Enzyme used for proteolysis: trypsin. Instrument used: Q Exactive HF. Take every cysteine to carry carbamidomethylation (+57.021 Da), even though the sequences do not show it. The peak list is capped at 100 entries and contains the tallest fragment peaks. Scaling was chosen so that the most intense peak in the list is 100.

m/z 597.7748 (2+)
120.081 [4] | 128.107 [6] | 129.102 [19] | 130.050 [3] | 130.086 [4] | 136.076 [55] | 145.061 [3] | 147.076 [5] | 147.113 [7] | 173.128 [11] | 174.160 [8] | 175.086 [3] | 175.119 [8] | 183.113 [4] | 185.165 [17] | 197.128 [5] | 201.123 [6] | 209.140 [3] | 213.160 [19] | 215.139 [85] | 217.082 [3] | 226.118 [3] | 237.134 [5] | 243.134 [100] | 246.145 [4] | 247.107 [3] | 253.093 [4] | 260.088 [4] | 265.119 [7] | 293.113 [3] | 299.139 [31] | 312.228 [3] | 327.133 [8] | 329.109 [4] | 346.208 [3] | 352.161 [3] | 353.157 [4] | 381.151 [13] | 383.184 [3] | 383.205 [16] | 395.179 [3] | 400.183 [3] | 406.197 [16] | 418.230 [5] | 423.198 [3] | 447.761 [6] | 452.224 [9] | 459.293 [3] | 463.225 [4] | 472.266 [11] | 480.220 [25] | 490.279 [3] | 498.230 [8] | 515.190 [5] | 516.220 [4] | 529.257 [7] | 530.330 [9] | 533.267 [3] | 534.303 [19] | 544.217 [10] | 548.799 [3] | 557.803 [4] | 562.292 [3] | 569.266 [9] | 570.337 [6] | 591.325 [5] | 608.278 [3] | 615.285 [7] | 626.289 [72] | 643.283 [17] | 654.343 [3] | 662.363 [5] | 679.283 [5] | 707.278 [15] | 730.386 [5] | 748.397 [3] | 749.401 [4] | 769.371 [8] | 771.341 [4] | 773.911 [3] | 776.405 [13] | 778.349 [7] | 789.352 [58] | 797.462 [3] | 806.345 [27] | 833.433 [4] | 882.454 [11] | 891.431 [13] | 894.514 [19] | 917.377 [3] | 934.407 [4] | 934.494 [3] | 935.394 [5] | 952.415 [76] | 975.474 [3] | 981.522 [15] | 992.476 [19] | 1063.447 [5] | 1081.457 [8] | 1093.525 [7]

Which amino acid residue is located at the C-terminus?
Glutamine, symbol Q.

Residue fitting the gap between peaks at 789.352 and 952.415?
Between the peaks lies a gap of 163.063, matching tyrosine (Y), for which the residue mass is 163.063.

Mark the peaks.
* 147.076 = y1
* 246.145 = y2
* 383.205 = y3
* 498.230 = y4
* 789.352 = y7
* 395.179 = y7^2+
* 952.415 = y8
* 1081.457 = y9
* 243.134 = b2
* 406.197 = b3
* 130.050 = y1-17
* 480.220 = y4-18
* 771.341 = y7-18
* 934.407 = y8-18
* 935.394 = y8-17
* 1063.447 = y9-18
* 215.139 = a2
* 209.140 = int. HV-28
* 237.134 = int. HV
* 253.093 = int. DH
* 265.119 = int. EY-28
* 293.113 = int. EY
* 299.139 = int. YY-28
* 327.133 = int. YY
* 352.161 = int. DHV
* 381.151 = int. GADH
* 423.198 = int. ADHV
* 136.076 = imm. Y

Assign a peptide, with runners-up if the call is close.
{"LEYYGADHVQ": "99%"}